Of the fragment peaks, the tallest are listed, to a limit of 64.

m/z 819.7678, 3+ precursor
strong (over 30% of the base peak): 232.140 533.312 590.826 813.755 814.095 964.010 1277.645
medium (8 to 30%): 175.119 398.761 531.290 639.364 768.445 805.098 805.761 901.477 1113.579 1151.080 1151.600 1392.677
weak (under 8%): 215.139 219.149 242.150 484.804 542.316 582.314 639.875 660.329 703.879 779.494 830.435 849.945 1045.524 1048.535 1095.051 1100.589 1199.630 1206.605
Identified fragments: 175.119: y(1) +R; 232.140: y(2) +G; 531.290: y(5) +LGE; 660.329: y(6) +E; 830.435: y(8) +AV; 901.477: y(9) +A; 1048.535: y(10) +F; 1206.605: y(12) +GT; 1277.645: y(13) +A; 1392.677: y(14) +D; 1151.080: y(23)++; 398.761: b(7)++; 533.312: b(10)++ +PGD; 590.826: b(11)++ +D; 849.945: b(17)++; 964.010: b(19)++ +VE; 1113.579: b(22)++ +LGE; 779.494: b(7)-NH3; 582.314: b(11)-NH3++; 813.755: precursor-H2O+++; 814.095: precursor-NH3+++; 242.150: int(AAV)
Interpretation: RLVATVRPGDDAGTFAAVELGEGR
Posterior probability: 0.99
PTMs: none | Calculated mass: 2456.2772 Da | Precursor error: +1.8 ppm | Share of listed intensity explained: 81% | Cleavages seen: 13 of 23 | Protein: TonB-dependent receptor (MXAN_7331, Q1CVX9) | Position in protein: 296-319 | Taxon: Myxococcus xanthus | Residues the ladder does not order: L2-R7, P8-D10, G13-T14, L20-E22

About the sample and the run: The origin of the sample is Myxococcus xanthus DK 1622. Sample details: strain: DK1622 derivative. The proteins were cleaved with trypsin. Note that the instrument was Q Exactive.